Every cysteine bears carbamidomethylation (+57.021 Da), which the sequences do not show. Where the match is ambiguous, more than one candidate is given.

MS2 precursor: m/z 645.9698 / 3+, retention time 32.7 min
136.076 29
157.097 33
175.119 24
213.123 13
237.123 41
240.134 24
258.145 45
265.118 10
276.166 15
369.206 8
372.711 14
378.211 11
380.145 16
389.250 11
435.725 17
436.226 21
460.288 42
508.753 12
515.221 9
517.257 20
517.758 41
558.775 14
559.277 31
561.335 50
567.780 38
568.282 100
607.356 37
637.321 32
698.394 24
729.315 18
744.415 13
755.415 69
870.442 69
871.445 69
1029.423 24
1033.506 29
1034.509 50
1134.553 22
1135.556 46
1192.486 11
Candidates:
#1 RDNEVDGQDYHFVVSR 90%
Modifications: none
Elemental formula: C82H122N26O29
Calculated monoisotopic mass: 1934.8871 Da
Error: +0.2 ppm
Bonds covered: 7 of 15
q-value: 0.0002
Source protein: Disks large homolog 3 (Dlg3, P70175)
Residues: 696-711
Organism: Mus musculus
Ions assigned: 136.076: Y immonium; 175.119: y(1); 372.711: y(6)++; 460.288: y(4); 515.221: b(4); 607.356: y(5); 729.315: b(6); 744.415: y(6); 1029.423: b(9); 1192.486: b(10)

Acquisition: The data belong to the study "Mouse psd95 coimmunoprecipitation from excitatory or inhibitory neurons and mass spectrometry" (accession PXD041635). Species sampled: Mus musculus. Sample details: genotype: PSD95-GFP knock-in, Cre in CaMKII excitatory neurons; neuron type: excitatory; extract: GFP nanobody pull-down of PSD95 complexes. The enzyme used for digestion was trypsin. Mass spectrometer LTQ, fragmentation HCD.